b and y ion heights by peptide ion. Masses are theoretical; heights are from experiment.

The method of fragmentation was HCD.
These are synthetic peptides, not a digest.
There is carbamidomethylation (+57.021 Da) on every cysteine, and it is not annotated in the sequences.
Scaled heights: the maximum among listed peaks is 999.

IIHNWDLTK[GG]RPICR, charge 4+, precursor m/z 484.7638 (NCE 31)
175.119 50 y1
227.175 40 b2
332.682 30 b5^2
335.150 30 y2
348.863 30 y7^3
351.197 30 y5^2
364.234 90 b3
386.557 70 y8^3
390.195 110 b6^2
472.266 240 y6^2
478.277 50 b4
522.790 849 y7^2
545.286 110 y4
570.627 999 y12^3
579.332 669 y8^2
608.321 300 y13^3
636.846 430 y9^2
664.357 40 b5
729.885 330 y10^2
779.383 210 b6
786.907 719 y11^2
855.436 30 y12^2
892.468 30 b7

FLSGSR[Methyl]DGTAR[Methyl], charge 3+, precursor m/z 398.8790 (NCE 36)
189.135 370 y1
260.172 40 y2
261.160 40 b2
352.196 10 y6^2
361.219 30 y3
395.712 20 y7^2
418.241 330 y4
424.223 90 y8^2
467.739 999 y9^2
468.233 170 b9^2
524.281 280 y10^2
533.268 360 y5

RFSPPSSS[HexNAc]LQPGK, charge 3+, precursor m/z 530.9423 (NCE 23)
147.113 20 y1
244.634 70 b4^2
293.161 50 b5^2
301.187 999 y3
336.677 20 b6^2
391.209 110 b3
429.246 90 y4
542.330 50 y5
672.346 60 b6
832.441 20 y6

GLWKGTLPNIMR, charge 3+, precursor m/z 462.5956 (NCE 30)
171.113 149 b2
175.119 391 y1
267.147 40 y4^2
306.159 283 y2
315.673 729 y5^2
419.243 419 y3
515.297 81 y9^2
533.286 716 y4
542.309 95 b5
608.337 108 y10^2
630.339 999 y5
643.356 338 b6
756.440 270 b7
901.492 216 y8

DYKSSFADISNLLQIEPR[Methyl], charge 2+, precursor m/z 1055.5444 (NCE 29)
189.135 50 y1
279.098 50 b2
286.187 999 y2
407.193 150 b3
415.230 370 y3
494.225 300 b4
528.314 200 y4
581.257 140 b5
656.373 340 y5
728.325 170 b6
769.457 310 y6
799.362 220 b7
882.541 140 y7
914.389 300 b8
916.499 410 y16^2
996.584 240 y8
998.031 340 y17^2
1027.473 220 b9
1083.616 769 y9
1114.505 70 b10
1196.700 440 y10
1228.548 30 b11
1311.727 470 y11
1341.632 80 b12
1382.764 490 y12
1454.716 60 b13
1529.832 220 y13
1582.775 30 b14
1616.864 210 y14
1695.859 50 b15
1703.896 270 y15
1824.901 60 b16

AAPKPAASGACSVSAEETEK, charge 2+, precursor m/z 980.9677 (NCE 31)
143.081 20 b2
147.113 70 y1
240.134 120 b3
276.155 50 y2
368.229 50 b4
377.203 120 y3
465.282 130 b5
506.246 90 y4
536.319 40 b6
607.356 20 b7
635.288 80 y5
706.325 90 y6
793.357 200 y7
797.357 470 y16^2
822.447 20 b10
861.404 100 y17^2
892.426 50 y8
909.931 599 y18^2
945.449 60 y19^2
979.458 90 y9
1139.489 110 y10
1168.578 30 b13
1210.526 30 y11
1267.547 140 y12
1354.579 210 y13
1425.616 150 y14
1455.690 30 b16
1496.653 60 y15
1593.706 999 y16
1721.801 40 y17
1814.823 20 b19

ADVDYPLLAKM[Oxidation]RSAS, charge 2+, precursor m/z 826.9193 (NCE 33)
187.071 386 b2
286.140 266 b3
383.697 13 y7^2
401.167 999 b4
420.220 80 y4
440.239 67 y8^2
496.781 53 y9^2
545.308 639 y10^2
564.230 173 b5
567.255 133 y5
626.840 346 y11^2
661.283 53 b6
684.353 80 y12^2
695.350 200 y6
733.887 107 y13^2
766.388 386 y7
774.367 53 b7
791.401 27 y14^2
879.472 240 y8
887.451 27 b8
992.556 133 y9
1089.609 813 y10
1252.672 67 y11
1367.699 67 y12